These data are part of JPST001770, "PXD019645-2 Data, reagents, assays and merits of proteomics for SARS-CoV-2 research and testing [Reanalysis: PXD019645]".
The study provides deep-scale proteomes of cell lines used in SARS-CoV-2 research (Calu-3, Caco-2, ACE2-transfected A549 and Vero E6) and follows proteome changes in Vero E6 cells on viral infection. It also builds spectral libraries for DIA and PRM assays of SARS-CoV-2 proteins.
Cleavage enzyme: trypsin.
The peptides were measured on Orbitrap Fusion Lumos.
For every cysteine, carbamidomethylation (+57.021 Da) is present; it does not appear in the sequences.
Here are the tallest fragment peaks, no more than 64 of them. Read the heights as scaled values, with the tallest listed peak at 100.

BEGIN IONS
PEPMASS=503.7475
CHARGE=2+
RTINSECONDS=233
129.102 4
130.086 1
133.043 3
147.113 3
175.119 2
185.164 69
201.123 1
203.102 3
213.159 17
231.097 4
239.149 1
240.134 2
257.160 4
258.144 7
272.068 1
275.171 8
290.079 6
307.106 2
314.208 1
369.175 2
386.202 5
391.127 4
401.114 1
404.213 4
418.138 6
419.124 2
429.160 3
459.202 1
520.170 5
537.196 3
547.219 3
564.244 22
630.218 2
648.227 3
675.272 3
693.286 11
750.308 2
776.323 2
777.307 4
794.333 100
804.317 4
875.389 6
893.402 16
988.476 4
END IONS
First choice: LVTECEQK (99%)
Modified residues: only the fixed ones | Molecular formula: C41H71N11O16S | Monoisotopic mass: 1005.4801 Da | Mass error: +0.3 ppm | Share of listed intensity explained: 92% | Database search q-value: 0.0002 | Precursor neutral mass: 1005.480 Da
Peak labels:
129.102: y1-H2O+
130.086: y1-NH3+
133.043: imm. C(cam)
147.113: y1+
185.164: a2+
201.123: internal VT
203.102: internal TE-CO
213.159: b2+
231.097: internal TE
257.160: y2-H2O+
258.144: y2-NH3+
272.068: internal EC-H2O
275.171: y2+
290.079: internal EC
314.208: b3+
386.202: y3-H2O+
391.127: internal TEC
401.114: internal ECE-H2O
404.213: y3+
418.138: internal CEQ
419.124: internal ECE
520.170: internal TECE
547.219: y4-NH3+
564.244: y4+
675.272: y5-H2O+
693.286: y5+
776.323: y6-H2O+
777.307: y6-NH3+
794.333: y6+
875.389: y7-H2O+
893.402: y7+